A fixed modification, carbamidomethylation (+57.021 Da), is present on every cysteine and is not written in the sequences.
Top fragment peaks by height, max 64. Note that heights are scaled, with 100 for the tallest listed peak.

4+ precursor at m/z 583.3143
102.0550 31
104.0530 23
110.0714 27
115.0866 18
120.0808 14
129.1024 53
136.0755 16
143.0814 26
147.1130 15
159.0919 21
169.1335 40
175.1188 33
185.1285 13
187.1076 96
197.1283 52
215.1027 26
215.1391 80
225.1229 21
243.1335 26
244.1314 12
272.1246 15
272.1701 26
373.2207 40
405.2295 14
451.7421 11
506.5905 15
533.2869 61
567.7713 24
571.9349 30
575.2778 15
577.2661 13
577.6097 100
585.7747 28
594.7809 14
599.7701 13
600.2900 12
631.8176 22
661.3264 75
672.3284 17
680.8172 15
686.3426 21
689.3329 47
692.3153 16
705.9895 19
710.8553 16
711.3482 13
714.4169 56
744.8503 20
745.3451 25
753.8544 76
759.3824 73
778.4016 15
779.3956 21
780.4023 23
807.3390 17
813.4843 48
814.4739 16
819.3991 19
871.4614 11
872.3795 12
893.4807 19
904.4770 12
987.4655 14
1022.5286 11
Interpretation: KALTGVSGVPVTAYDGKGEVEPR (prob. 90%)
Modifications: none
Error: +0.1 ppm
Precursor neutral mass: 2329.228 Da
Residues the ladder does not order: K1-G8, T12-A13, Y14-D15, G16-K17, G18-E21
Explained peaks:
immonium E: 102.0550
immonium Y: 136.0755
y1: 175.1188
y2: 272.1701
y14+++: 506.5905
y10++: 575.2778
y12++: 661.3264
y6: 686.3426
y13++: 710.8553
b8: 714.4169
y14++: 759.3824
b9: 813.4843
y8: 871.4614

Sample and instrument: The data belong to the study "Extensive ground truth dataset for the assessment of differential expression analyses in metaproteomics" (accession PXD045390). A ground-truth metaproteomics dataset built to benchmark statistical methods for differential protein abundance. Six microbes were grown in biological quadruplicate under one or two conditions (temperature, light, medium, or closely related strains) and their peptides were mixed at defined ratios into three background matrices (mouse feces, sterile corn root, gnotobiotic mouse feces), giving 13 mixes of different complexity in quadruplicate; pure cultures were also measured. The proteins underwent trypsin digestion. Data were collected with HCD fragmentation on Orbitrap Exploris 480.